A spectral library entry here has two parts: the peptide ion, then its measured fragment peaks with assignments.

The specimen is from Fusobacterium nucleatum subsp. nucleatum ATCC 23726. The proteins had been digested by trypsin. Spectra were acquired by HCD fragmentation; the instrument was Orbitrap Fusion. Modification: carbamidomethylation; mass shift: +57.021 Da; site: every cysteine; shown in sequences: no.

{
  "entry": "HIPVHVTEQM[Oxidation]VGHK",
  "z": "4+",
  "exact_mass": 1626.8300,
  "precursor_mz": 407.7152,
  "MZ": [136.076, 138.067, 147.113, 155.118, 156.076, 158.916, 159.113, 167.092, 169.134, 173.130, 173.437, 175.120, 178.061, 178.135, 185.129, 195.088, 197.128, 201.126, 204.100, 209.141, 213.093, 215.115, 218.151, 223.157, 226.119, 230.153, 231.098, 233.167, 234.124, 237.137, 242.189, 244.124, 251.152, 260.199, 261.161, 262.168, 265.132, 266.162, 270.674, 278.675, 284.175, 289.165, 292.672, 294.159, 304.148, 306.157, 310.182, 312.170, 331.235, 334.190, 336.190, 341.194, 342.204, 342.698, 350.194, 364.207, 370.713, 373.194, 377.214, 383.722, 389.224, 390.218, 392.729, 399.222, 404.192, 433.254, 440.269, 442.269, 443.241, 447.272, 448.257, 457.251, 457.768, 460.274, 465.767, 489.259, 497.269, 516.287, 521.266, 521.786, 523.300, 526.305, 561.314, 584.331, 587.293, 589.321, 616.337, 634.321, 645.354, 658.336, 663.338, 717.385, 791.404, 865.415, 874.481],
  "intensity": [10, 4, 100, 2, 3, 2, 3, 7, 3, 3, 13, 2, 4, 4, 2, 14, 3, 3, 2, 4, 3, 4, 11, 38, 5, 3, 3, 63, 3, 8, 4, 3, 35, 29, 19, 2, 3, 6, 2, 3, 6, 4, 15, 4, 3, 5, 2, 2, 4, 9, 3, 12, 6, 4, 3, 3, 2, 4, 3, 7, 14, 8, 7, 3, 5, 5, 6, 3, 3, 15, 10, 8, 3, 5, 4, 3, 3, 3, 3, 3, 4, 3, 4, 5, 3, 7, 3, 3, 3, 3, 5, 3, 5, 3, 3],
  "annotation": ["", "", "y1", "", "", "", "", "", "", "", "", "", "", "", "", "", "", "", "", "", "", "", "", "a2", "", "", "", "", "", "", "", "", "b2", "", "", "", "", "y2-H2O", "", "", "y2", "", "b5^2", "y5^2", "", "", "", "", "", "int. PVH", "", "y3", "b6^2", "", "", "", "", "", "", "b7-H2O^2", "", "", "b7^2", "", "", "", "y4", "", "", "b4", "", "b8^2", "", "", "", "", "", "", "", "", "y5-CH4SO", "", "", "b5", "y5", "", "", "", "", "", "", "", "", "", ""]
}
Match probability: 0.99

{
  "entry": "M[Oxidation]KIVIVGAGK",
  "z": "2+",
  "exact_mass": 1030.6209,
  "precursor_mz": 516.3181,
  "MZ": [101.070, 102.055, 110.071, 120.080, 129.069, 129.102, 129.124, 130.086, 136.075, 139.086, 141.103, 143.118, 147.112, 165.070, 171.111, 173.449, 175.119, 184.108, 185.165, 186.124, 186.162, 187.106, 193.098, 195.113, 197.164, 204.134, 207.115, 212.140, 213.159, 221.129, 239.139, 241.158, 243.137, 246.181, 249.163, 252.169, 257.150, 258.129, 259.111, 261.157, 270.180, 271.129, 272.125, 275.172, 276.139, 280.166, 288.196, 307.215, 325.223, 326.242, 332.194, 341.222, 343.203, 361.226, 369.250, 371.208, 389.223, 431.263, 440.284, 442.806, 447.793, 449.205, 454.326, 457.227, 471.229, 475.800, 476.293, 484.319, 485.313, 488.296, 489.268, 498.266, 499.287, 506.747, 507.271, 544.347, 546.304, 557.275, 571.269, 601.385, 602.380, 609.331, 617.352, 638.801, 643.416, 647.347, 652.798, 675.349, 685.355, 749.366, 755.309, 756.500, 776.410, 804.395, 819.411, 820.391, 884.600, 885.583, 894.580, 895.561],
  "intensity": [4, 7, 24, 10, 5, 100, 6, 24, 30, 6, 4, 6, 39, 5, 4, 37, 13, 20, 17, 13, 4, 4, 8, 6, 5, 37, 9, 47, 17, 5, 7, 4, 7, 14, 5, 7, 5, 9, 10, 10, 10, 5, 16, 18, 45, 7, 9, 6, 16, 14, 58, 5, 4, 8, 9, 7, 35, 51, 9, 5, 7, 4, 4, 10, 28, 5, 4, 17, 4, 10, 7, 7, 4, 14, 7, 40, 8, 8, 36, 9, 5, 7, 5, 5, 75, 5, 9, 11, 6, 6, 5, 62, 8, 18, 11, 6, 8, 5, 6, 6],
  "annotation": ["", "", "", "", "", "y1-H2O", "", "y1-NH3", "", "", "", "", "y1", "", "", "", "", "", "", "y2-H2O", "", "y2-NH3", "", "", "", "y2", "", "b2-CH4SO", "", "", "", "", "", "", "", "", "", "b2-H2O", "b2-NH3", "", "int. IVG", "", "", "y3", "b2", "", "", "", "b3-CH4SO", "int. IVI", "y4", "int. IVGA", "", "a3", "int. VIVG", "b3-H2O", "b3", "y5", "", "y9^2", "", "", "", "", "", "", "", "precursor-CH4SO^2", "", "b4", "", "", "", "", "", "y6", "", "", "", "", "", "", "", "", "y7", "", "", "", "", "", "", "y8", "", "", "", "", "y9", "", "", ""]
}
Match probability: 0.99

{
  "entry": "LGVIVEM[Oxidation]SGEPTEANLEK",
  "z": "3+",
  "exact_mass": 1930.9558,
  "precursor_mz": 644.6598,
  "MZ": [171.113, 173.431, 173.468, 175.119, 185.165, 187.071, 199.108, 201.123, 213.086, 213.159, 225.160, 227.174, 229.118, 235.077, 240.135, 241.156, 243.133, 249.160, 258.146, 259.075, 270.120, 270.182, 274.105, 276.156, 277.086, 283.145, 284.152, 285.148, 288.204, 310.140, 311.140, 328.154, 341.257, 346.109, 348.189, 355.270, 369.250, 376.157, 383.265, 385.117, 389.238, 399.206, 403.127, 416.177, 421.139, 442.227, 451.236, 461.271, 482.331, 486.257, 496.205, 498.299, 503.281, 513.246, 529.268, 550.195, 557.269, 574.322, 575.314, 585.275, 586.293, 598.306, 609.281, 611.374, 614.378, 626.319, 685.347, 686.344, 701.324, 703.364, 737.342, 738.355, 755.368, 756.358, 757.394, 758.354, 760.401, 786.387, 796.881, 804.415, 806.402, 814.396, 852.388, 854.405, 866.439, 871.433, 875.436, 883.455, 885.438, 901.467, 958.468, 965.467, 1022.485, 1031.502, 1034.489, 1064.533, 1087.532, 1156.563, 1157.529, 1174.555],
  "intensity": [25, 27, 8, 7, 16, 8, 9, 6, 6, 11, 10, 8, 9, 8, 5, 6, 5, 10, 12, 9, 5, 54, 14, 13, 11, 44, 7, 5, 16, 6, 21, 6, 6, 8, 13, 15, 12, 9, 18, 6, 8, 6, 9, 6, 7, 5, 51, 10, 9, 5, 5, 7, 15, 11, 5, 5, 5, 25, 7, 5, 16, 6, 7, 7, 5, 14, 6, 6, 5, 34, 6, 6, 7, 5, 8, 46, 5, 6, 5, 47, 7, 14, 5, 5, 5, 38, 6, 20, 5, 100, 5, 6, 6, 7, 6, 8, 7, 6, 6, 7],
  "annotation": ["b2", "", "", "", "int. VI-CO", "int. GE", "int. PT", "int. VE-CO", "", "int. VI", "", "", "int. VE", "int. M[Oxidation]S", "", "", "int. LE", "", "y2-H2O", "int. EM[Oxidation]-H2O", "", "b3", "int. SGE", "y2", "int. EM[Oxidation]", "", "", "", "", "", "", "", "", "", "", "a4", "int. GVIV", "int. VEM[Oxidation]", "b4", "", "y3", "", "", "int. TEAN", "int. EM[Oxidation]SG", "y8-H2O^2", "y8^2", "", "b5", "y4-NH3", "", "", "y4", "", "", "", "", "y5", "", "", "", "", "", "b6", "", "int. PTEANL", "y6-H2O", "y6-NH3", "", "y6", "", "", "", "", "", "", "", "y7-H2O", "", "y7", "", "", "", "", "", "", "", "y8-H2O", "", "y8", "", "", "", "b10", "", "", "y10", "y11-H2O", "y11-NH3", "y11"]
}
Match probability: 0.99

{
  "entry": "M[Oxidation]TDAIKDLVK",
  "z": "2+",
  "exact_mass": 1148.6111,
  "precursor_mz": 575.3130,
  "MZ": [112.075, 129.065, 129.102, 130.086, 147.112, 157.096, 159.091, 167.081, 173.128, 173.434, 185.092, 185.165, 199.070, 201.123, 205.064, 213.160, 221.095, 229.118, 231.079, 244.129, 246.181, 249.090, 258.145, 270.109, 282.109, 288.120, 300.123, 320.090, 328.185, 346.106, 357.212, 359.265, 364.119, 371.157, 393.759, 396.184, 417.147, 428.268, 435.156, 438.262, 438.730, 439.243, 451.273, 456.280, 466.242, 474.293, 484.263, 492.791, 498.283, 501.799, 502.285, 506.788, 512.310, 512.791, 520.246, 520.786, 521.285, 525.274, 525.800, 526.282, 534.310, 541.339, 543.306, 543.817, 544.302, 548.242, 559.283, 566.309, 567.304, 569.358, 602.389, 626.319, 628.366, 640.401, 654.316, 656.365, 682.309, 709.359, 715.473, 727.389, 728.381, 739.400, 755.424, 756.416, 757.406, 773.369, 786.511, 791.366, 838.451, 840.447, 856.468, 876.445, 886.447, 901.537, 904.451, 939.516, 1002.581, 1003.562, 1012.567, 1135.529],
  "intensity": [10, 12, 59, 55, 100, 22, 5, 5, 7, 15, 11, 12, 7, 6, 5, 9, 27, 8, 7, 11, 26, 38, 6, 9, 7, 7, 7, 4, 9, 5, 14, 27, 20, 16, 8, 5, 8, 10, 35, 5, 6, 5, 12, 36, 5, 33, 10, 25, 5, 11, 5, 9, 9, 4, 8, 7, 10, 5, 7, 6, 9, 9, 39, 23, 13, 10, 7, 12, 5, 8, 47, 5, 5, 9, 5, 16, 6, 6, 31, 12, 6, 7, 10, 6, 4, 5, 34, 24, 5, 11, 7, 6, 5, 54, 17, 5, 18, 13, 6, 5],
  "annotation": ["", "", "y1-H2O", "y1-NH3", "y1", "", "", "", "", "", "b2-CH4SO", "int. LV-CO", "", "int. DL-CO", "", "int. LV", "a2", "int. DL", "b2-H2O", "int. KD", "y2", "b2", "", "int. TDA-H2O", "", "int. TDA", "", "", "", "b3-H2O", "int. IKD", "y3", "b3", "b4-CH4SO", "y7^2", "b7^2", "b4-H2O", "", "b4", "", "", "", "y8^2", "y4-H2O", "", "y4", "", "y9-H2O^2", "", "y9^2", "", "", "", "", "a5", "", "", "", "", "", "", "", "", "", "", "b5", "", "precursor-H2O^2", "", "", "y5", "", "", "", "", "", "", "", "y6", "", "", "", "", "", "", "", "y7", "b7", "", "b8-CH4SO", "", "", "b8-H2O", "y8", "b8", "b9-CH4SO", "y9", "", "", ""]
}
Match probability: 0.99